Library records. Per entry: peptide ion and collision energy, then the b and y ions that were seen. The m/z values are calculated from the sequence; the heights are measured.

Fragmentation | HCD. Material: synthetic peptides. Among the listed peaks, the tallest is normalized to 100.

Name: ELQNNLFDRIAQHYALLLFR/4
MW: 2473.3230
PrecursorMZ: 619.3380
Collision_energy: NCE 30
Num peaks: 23
175.119 11 y1
243.134 12 b2
322.187 5 y2
435.271 17 y3
500.965 6 y12³⁺
516.803 27 y8²⁺
539.307 5 y13³⁺
548.355 23 y4
588.330 30 y14³⁺
605.304 14 b15³⁺
626.025 18 y15³⁺
661.440 41 y5
664.039 42 y16³⁺
702.053 83 y17³⁺
732.477 100 y6
744.739 42 y18³⁺
750.944 9 y12²⁺
808.457 6 y13²⁺
881.991 35 y14²⁺
895.540 56 y7
938.533 11 y15²⁺
995.555 14 y16²⁺
1032.599 12 y8

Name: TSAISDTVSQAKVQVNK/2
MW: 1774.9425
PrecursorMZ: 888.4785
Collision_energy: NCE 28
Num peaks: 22
260.124 62 b3
261.156 50 y2
360.224 25 y3
373.208 25 b4
488.283 38 y4
575.267 25 b6
587.351 25 y5
676.315 12 b7
702.378 38 y13²⁺
715.446 25 y6
758.920 38 y14²⁺
775.383 12 b8
786.483 25 y7
794.439 38 y15²⁺
914.542 25 y8
1001.574 100 y9
1100.642 38 y10
1201.690 25 y11
1288.674 25 b13
1316.717 25 y12
1403.749 62 y13
1416.733 12 b14

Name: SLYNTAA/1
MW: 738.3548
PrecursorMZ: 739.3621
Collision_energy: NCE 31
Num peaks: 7
161.092 15 y2
201.123 100 b2
262.140 27 y3
364.187 64 b3
376.183 18 y4
478.230 25 b4
579.277 43 b5

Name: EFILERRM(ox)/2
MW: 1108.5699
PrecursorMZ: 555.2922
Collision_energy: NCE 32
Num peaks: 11
166.053 50 y1
277.118 100 b2
322.154 9 y2
390.202 31 b3
472.769 91 b7²⁺
478.255 28 y3
490.771 50 y7²⁺
503.286 9 b4
720.382 6 y5
788.430 9 b6
833.466 3 y6

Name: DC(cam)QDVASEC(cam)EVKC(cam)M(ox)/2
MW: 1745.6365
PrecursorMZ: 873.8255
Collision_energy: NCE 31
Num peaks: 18
166.053 6 y1
276.065 48 b2
326.084 43 y2
404.123 30 b3
454.179 100 y3
486.185 4 y7²⁺
519.150 79 b4
553.247 26 y4
618.219 24 b5
682.290 10 y5
689.256 12 b6
776.288 5 b7
842.320 25 y6
971.363 18 y7
1058.395 55 y8
1129.432 75 y9
1228.501 15 y10
1343.528 16 y11

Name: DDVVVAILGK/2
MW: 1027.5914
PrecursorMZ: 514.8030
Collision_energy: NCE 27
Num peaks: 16
147.113 3 y1
204.134 11 y2
231.061 46 b2
317.218 16 y3
330.130 52 b3
399.776 4 y8²⁺
429.198 20 b4
430.302 8 y4
501.340 31 y5
528.266 6 b5
599.304 4 b6
600.408 97 y6
699.476 100 y7
712.388 2 b7
798.545 30 y8
913.572 3 y9

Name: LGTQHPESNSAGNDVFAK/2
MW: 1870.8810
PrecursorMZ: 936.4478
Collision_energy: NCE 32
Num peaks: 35
147.113 26 y1
171.113 5 b2
218.150 39 y2
365.218 49 y3
400.219 7 b4
464.287 18 y4
526.244 5 b10²⁺
537.278 75 b5
561.762 4 b11²⁺
579.314 5 y5
590.273 5 b12²⁺
647.295 5 b13²⁺
668.312 5 y13²⁺
704.808 37 b14²⁺
736.842 19 y14²⁺
750.378 16 y7
754.342 7 b15²⁺
763.373 7 b7
821.415 7 y8
850.405 5 b8
851.395 5 y16²⁺
879.906 5 y17²⁺
964.448 9 b9
1022.490 7 y10
1051.480 7 b10
1109.522 9 y11
1122.517 9 b11
1179.539 5 b12
1238.565 9 y12
1293.582 5 b13
1335.618 100 y13
1408.609 19 b14
1472.676 9 y14
1507.677 11 b15
1654.746 7 b16

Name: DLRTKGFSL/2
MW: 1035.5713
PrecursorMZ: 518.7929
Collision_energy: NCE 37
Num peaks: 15
132.102 64 y1
219.134 100 y2
229.118 5 b2
336.195 12 b6²⁺
385.219 25 b3
404.737 27 y7²⁺
409.730 16 b7²⁺
453.246 19 b8²⁺
461.279 48 y8²⁺
486.267 12 b4
614.362 45 b5
671.383 55 b6
808.468 16 y7
818.452 33 b7
905.484 11 b8